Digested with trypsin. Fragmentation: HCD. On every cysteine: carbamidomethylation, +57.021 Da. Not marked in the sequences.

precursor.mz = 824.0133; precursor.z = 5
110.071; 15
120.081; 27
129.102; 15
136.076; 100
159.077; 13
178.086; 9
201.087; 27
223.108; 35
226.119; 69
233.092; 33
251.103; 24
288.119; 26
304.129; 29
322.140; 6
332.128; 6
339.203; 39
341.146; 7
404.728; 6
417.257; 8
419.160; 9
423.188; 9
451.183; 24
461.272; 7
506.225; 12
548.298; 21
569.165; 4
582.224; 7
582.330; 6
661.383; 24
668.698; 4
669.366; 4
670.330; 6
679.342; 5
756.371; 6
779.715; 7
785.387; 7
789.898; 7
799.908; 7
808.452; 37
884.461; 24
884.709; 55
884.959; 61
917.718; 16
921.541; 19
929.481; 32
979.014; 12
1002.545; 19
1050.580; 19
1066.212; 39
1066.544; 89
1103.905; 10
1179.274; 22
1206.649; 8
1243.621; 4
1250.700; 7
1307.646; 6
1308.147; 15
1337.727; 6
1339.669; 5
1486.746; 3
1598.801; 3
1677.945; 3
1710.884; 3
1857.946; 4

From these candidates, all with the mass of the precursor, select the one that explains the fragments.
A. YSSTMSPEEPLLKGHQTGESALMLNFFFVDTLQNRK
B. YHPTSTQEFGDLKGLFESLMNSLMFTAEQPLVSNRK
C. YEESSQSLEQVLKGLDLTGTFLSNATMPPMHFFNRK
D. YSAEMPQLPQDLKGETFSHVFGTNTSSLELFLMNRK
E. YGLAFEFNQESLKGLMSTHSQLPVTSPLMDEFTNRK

D, which is YSAEMPQLPQDLKGETFSHVFGTNTSSLELFLMNRK. Matched ions (b and y): 3 for A, 1 for B, 2 for C, 24 for D and 2 for E.

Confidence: very high, 99%
Peaks accounted for: H immonium = 110.071, F immonium = 120.081, y1-18 = 129.102, Y immonium = 136.076, internal-SA = 159.077, internal-AE = 201.087, a2 = 223.108, internal-PQ = 226.119, b2-18 = 233.092, b2 = 251.103, internal-SAE = 288.119, b3-18 = 304.129, b3 = 322.140, internal-AEM = 332.128, internal-PQL = 339.203, internal-PQD = 341.146, y6^2 = 404.728, y3 = 417.257, internal-SAEM = 419.160, a4 = 423.188, b4 = 451.183, y7^2 = 461.272, y4 = 548.298, b5 = 582.224, y9^2 = 582.330, y5 = 661.383, y11^2 = 669.366, internal-PQLPQD = 679.342, y6 = 808.452, y7 = 921.541, y16^2 = 929.481, y17^2 = 979.014, y8 = 1050.580, y28^3 = 1066.212, y28^3 isotope = 1066.544, y29^3 = 1103.905, y10 = 1250.700, y23^2 = 1308.147, y11 = 1337.727, y28^2 = 1598.801, y15 = 1710.884, y16 = 1857.946